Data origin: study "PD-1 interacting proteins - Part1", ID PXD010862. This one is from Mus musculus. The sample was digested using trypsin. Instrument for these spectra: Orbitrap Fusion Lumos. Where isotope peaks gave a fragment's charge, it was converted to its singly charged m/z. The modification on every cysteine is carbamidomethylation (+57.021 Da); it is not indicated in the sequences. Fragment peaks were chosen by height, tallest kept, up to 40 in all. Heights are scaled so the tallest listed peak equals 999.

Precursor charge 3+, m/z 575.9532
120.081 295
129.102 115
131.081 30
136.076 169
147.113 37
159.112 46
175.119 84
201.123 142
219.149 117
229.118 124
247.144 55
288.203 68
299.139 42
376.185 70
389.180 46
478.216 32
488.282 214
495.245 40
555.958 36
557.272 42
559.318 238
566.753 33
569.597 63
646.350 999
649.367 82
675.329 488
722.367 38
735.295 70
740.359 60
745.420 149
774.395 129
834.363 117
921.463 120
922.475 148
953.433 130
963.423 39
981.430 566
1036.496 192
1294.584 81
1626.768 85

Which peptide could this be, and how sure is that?
VFDKDGN(deam)GFVSAAELR (prob. 0.90)

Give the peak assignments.
immonium F (120.081), y1 (175.119), a2 (219.149), b2 (247.144), y2 (288.203), y4 (488.282), y5 (559.318), y6 (646.350), y14++ (740.359), y7 (745.420), b8 (834.363), a9 (953.433), b9-H2O (963.423), b9 (981.430), y15 (1626.768)

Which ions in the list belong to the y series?
y1, y2, y4, y5, y6, y7, y14 and y15.